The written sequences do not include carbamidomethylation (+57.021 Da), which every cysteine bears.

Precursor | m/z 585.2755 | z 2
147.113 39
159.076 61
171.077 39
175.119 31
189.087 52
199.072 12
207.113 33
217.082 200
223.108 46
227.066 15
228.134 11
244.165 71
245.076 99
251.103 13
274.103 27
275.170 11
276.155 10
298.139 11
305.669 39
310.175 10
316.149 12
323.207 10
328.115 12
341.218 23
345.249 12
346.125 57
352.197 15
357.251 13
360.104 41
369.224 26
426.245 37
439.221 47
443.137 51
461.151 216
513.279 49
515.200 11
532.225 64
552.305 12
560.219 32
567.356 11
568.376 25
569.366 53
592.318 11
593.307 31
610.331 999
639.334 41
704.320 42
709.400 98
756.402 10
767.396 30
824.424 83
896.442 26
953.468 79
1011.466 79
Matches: {"TDEDVPSGPPR": "good", "TN(deam)EDVPSGPPR": "speculative"}
Different peptides fit this precursor.
Modified residues: none
Chemical formula: C48H76N14O20
Neutral mass: 1168.536 Da
Labelled peaks, taking the likeliest candidate:
m/z 175.119: y1+
m/z 369.224: y3+
m/z 426.245: y4+
m/z 513.279: y5+
m/z 610.331: y6+
m/z 305.669: y6++
m/z 709.400: y7+
m/z 824.424: y8+
m/z 953.468: y9+
m/z 217.082: b2+
m/z 346.125: b3+
m/z 461.151: b4+
m/z 560.219: b5+
m/z 352.197: y3-NH3+
m/z 592.318: y6-H2O+
m/z 593.307: y6-NH3+
m/z 199.072: b2-H2O+
m/z 328.115: b3-H2O+
m/z 443.137: b4-H2O+
m/z 189.087: a2+
m/z 532.225: a5+
m/z 227.066: int. DE-H2O
m/z 245.076: int. DE
m/z 360.104: int. DED

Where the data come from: In terms of species, the sample is from Homo sapiens. HEK293T cells expressing GAG-bait fusions plus VSV-G and tagged VSV-G; released virus-like particles purified by single-step antibody capture; proteins digested and analysed by LC-MS/MS on a Q Exactive. Recorded for this sample: strain: HEK293T; material: virus-like particles; genotype: GAG-MYD88 bait. Enzymatic digestion was performed using trypsin. Fragmented using HCD.